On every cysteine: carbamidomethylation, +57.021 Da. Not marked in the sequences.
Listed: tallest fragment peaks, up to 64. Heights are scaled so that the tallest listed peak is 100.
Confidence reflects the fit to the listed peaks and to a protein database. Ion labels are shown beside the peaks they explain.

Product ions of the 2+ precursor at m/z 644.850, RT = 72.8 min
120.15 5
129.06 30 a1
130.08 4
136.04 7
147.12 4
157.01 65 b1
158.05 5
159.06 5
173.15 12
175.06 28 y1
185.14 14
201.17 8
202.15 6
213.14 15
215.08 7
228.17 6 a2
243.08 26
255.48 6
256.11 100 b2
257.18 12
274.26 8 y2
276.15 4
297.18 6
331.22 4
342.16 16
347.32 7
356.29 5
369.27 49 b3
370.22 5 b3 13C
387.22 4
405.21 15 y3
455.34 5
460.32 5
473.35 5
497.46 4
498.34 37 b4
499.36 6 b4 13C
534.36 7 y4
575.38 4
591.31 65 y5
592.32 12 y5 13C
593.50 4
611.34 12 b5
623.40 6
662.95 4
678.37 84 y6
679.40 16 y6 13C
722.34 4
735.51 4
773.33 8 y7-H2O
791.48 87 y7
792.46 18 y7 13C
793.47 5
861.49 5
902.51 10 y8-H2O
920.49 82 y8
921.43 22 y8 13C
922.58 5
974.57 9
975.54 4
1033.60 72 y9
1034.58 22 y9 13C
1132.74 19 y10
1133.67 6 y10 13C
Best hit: (carb)-LVLELSGEMVR, probability 90%
Mods: carbamylation on the N-terminus
Theoretical neutral mass: 1287.6857 Da
Matched intensity: 78%
Cleavages seen: 10 of 10
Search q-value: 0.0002
Source protein: NADH dehydrogenase [ubiquinone] iron-sulfur protein 2, mitochondrial (Ndufs2, Q91WD5)
Position in protein: 97-107
Residues the ladder does not order: none

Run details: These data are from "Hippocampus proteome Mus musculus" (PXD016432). The sample derives from Mus musculus. The digesting enzyme was trypsin. The instrument was Orbitrap Fusion ETD, and the fragmentation method was HCD. Fragment m/z values are accurate only to about 0.5.